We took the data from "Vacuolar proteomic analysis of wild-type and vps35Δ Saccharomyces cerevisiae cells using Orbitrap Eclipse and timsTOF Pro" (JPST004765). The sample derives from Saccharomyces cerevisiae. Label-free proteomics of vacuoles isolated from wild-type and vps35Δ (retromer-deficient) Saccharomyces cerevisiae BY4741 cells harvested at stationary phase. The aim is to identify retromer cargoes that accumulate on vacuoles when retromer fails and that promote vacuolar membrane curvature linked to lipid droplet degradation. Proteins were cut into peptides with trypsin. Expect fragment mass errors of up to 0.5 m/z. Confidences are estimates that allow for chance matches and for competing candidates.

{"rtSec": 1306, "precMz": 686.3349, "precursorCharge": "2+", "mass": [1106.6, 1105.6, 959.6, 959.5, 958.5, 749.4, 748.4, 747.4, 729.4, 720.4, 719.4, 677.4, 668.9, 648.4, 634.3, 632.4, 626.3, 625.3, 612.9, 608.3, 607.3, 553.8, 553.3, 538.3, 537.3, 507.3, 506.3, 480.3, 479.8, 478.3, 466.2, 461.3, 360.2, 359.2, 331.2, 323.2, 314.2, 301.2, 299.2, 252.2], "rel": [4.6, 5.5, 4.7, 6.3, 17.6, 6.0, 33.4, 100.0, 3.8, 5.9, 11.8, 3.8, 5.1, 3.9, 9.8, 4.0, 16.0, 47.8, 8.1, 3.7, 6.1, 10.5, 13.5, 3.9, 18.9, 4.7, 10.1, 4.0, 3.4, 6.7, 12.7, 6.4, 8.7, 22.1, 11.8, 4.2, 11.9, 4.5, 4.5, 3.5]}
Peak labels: y5 at 625.3; b2 at 252.2; b4 at 466.2; b5 at 537.3; b6 at 634.3; b7 at 747.4; b9 at 958.5; b9 2+ at 479.8; b10 at 1105.6; b10 2+ at 553.3; y5-H2O at 607.3; b7-H2O at 729.4; a3 at 323.2; a7 at 719.4; prec-H2O 2+ at 677.4; b5 isotope at 538.3; y5 isotope at 626.3; b7 isotope at 748.4; b9 isotope at 959.5; b10 isotope at 1106.6
Proposed peptide: HNVDAPIPNFFT, probability 0.99
Mods: none
Explained intensity: 69%
Bonds covered: 7 of 11
Protein's organism: Saccharomyces cerevisiae
Neutral mass: 1370.655 Da
Residues the ladder does not order: H1-N2, V3-D4, P8-N9, F11-T12